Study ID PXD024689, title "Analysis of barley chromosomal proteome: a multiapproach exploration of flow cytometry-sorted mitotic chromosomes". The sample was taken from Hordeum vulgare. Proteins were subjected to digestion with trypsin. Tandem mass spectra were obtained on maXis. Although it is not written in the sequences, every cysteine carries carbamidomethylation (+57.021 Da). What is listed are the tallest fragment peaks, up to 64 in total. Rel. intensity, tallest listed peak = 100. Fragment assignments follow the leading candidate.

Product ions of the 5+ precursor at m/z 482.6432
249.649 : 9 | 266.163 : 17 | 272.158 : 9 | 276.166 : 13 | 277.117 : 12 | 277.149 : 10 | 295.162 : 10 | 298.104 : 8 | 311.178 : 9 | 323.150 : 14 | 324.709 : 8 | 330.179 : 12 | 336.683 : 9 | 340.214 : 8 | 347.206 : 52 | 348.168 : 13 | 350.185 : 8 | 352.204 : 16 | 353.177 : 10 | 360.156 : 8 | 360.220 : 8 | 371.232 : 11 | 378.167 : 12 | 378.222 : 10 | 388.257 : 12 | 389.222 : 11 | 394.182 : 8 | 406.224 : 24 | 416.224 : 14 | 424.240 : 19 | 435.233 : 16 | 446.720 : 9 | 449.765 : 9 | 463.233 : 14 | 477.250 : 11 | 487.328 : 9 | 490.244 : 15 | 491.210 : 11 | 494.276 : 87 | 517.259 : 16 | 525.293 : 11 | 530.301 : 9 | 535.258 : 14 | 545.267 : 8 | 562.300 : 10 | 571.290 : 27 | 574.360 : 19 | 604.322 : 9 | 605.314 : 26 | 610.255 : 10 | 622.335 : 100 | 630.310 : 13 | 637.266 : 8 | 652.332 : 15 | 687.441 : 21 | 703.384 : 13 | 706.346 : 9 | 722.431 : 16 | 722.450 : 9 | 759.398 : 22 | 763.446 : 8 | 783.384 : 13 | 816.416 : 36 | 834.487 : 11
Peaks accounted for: 276.166 y2; 347.206 y3; 494.276 y4; 622.335 y5; 759.398 y6; 816.416 y7; 266.163 b2; 330.179 y3-NH3; 477.250 y4-NH3; 604.322 y5-H2O; 605.314 y5-NH3; 406.224 b4-H2O; 277.149 b5-H2O 2+; 783.384 b7-H2O; 323.150 int QGH; 360.156 int TFE-H2O; 378.167 int TFE
Candidate peptides: {"HKGTFETIHVEDAQGHQFATR": 0.90}
Modified residues: none
Monoisotopic mass: 2408.1622 Da
Error: +7.2 ppm
Explained intensity: 46%
Bond coverage: 7 of 20
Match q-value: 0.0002
Protein match: 40S ribosomal protein S4 (F2DIR3)
Residues: 201-221
Organism: Hordeum vulgare
Precursor neutral mass: 2408.180 Da
Probably mixed in: KM[+15.9949]LSVQLK, charge 2, m/z 481.79; its peaks: 388.257 y3; 389.222 b3; 487.328 y4; 574.360 y5; 687.441 y6; 703.384 b6; 834.487 y7